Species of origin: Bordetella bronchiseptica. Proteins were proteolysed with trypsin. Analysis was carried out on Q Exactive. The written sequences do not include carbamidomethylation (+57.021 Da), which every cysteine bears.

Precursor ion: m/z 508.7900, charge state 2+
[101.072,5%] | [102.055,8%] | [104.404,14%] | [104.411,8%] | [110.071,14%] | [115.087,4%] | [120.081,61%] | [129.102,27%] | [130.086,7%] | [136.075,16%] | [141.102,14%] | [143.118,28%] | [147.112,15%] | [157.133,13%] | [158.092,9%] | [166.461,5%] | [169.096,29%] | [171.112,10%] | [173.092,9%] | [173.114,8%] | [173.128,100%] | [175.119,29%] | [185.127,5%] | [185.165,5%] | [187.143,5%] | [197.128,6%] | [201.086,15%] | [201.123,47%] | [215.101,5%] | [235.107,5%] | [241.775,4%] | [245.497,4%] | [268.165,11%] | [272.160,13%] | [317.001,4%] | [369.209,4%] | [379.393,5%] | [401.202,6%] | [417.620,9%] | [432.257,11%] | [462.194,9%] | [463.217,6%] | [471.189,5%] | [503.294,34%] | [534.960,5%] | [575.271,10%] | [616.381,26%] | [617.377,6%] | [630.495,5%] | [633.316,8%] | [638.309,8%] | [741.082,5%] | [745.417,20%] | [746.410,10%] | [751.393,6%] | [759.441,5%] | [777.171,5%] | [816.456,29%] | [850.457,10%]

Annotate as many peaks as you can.
- 175.119: y1 +R
- 432.257: y4 +SGL
- 503.294: y5 +A
- 616.381: y6 +I
- 745.417: y7 +E
- 816.456: y8 +A
- 201.123: b2 +SL
- 272.160: b3 +A
- 401.202: b4 +E
- 158.092: y1-NH3
- 173.128: a2
- 143.118: internal GL-CO
- 157.133: internal LA-CO
- 171.112: internal GL
- 173.092: internal AE-CO
- 185.127: internal LA
- 201.086: internal AE
- 102.055: imm. E

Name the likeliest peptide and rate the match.
1) SLAEIASGLR (confidence 0.99)

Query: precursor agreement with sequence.
The m/z should be 508.7904 in theory, so the error is -0.7 ppm.

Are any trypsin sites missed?
Zero missed sites.